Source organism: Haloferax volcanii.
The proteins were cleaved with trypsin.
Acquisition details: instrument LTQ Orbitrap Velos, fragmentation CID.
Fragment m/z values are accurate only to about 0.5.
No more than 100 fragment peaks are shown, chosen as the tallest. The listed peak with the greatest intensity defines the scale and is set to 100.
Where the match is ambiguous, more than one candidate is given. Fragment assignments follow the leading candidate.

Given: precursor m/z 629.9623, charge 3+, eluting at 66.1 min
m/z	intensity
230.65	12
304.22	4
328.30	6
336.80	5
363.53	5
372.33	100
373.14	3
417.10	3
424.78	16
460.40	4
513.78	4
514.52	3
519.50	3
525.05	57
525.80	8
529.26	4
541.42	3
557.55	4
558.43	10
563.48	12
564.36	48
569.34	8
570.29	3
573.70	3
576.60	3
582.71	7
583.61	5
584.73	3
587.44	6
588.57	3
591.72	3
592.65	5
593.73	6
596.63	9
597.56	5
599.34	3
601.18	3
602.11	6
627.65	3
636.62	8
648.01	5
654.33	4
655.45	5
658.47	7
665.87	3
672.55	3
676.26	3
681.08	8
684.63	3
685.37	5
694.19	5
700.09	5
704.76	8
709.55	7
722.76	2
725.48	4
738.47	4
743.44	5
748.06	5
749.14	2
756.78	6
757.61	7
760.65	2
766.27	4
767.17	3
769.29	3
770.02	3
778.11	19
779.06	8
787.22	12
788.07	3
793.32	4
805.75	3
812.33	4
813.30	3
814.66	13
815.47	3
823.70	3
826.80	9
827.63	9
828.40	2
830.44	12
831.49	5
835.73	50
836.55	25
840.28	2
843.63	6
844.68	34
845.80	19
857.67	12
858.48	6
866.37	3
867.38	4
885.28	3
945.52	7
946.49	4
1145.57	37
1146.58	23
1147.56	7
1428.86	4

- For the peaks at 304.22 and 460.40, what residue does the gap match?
  The separation is 156.18, consistent with arginine (R) at residue mass 156.10.

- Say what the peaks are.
  y2 = 304.22; y3 = 460.40; y3(2+) = 230.65; y6 = 743.44; y6(2+) = 372.33; y10(2+) = 636.62; y10(3+) = 424.78; y12(2+) = 787.22; y12(3+) = 525.05; y13(2+) = 844.68; y13(3+) = 563.48; y14(3+) = 596.63; b9 = 1145.57; b14(2+) = 857.67; y5-H2O = 654.33; y12-H2O(2+) = 778.11; b9-H2O(2+) = 564.36; b9+i = 1146.58

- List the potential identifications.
  TVDWDAWRDAPDRER (99%)

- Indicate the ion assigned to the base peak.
  m/z: 372.33 | Ion: y6(2+) | Description: the last 6 residues (APDRER), charge 2+

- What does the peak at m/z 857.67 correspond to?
  The identity of the m/z 857.67 peak is b14(2+): the first 14 residues (TVDWDAWRDAPDRE), charge 2+.

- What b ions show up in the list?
  b9 and b14.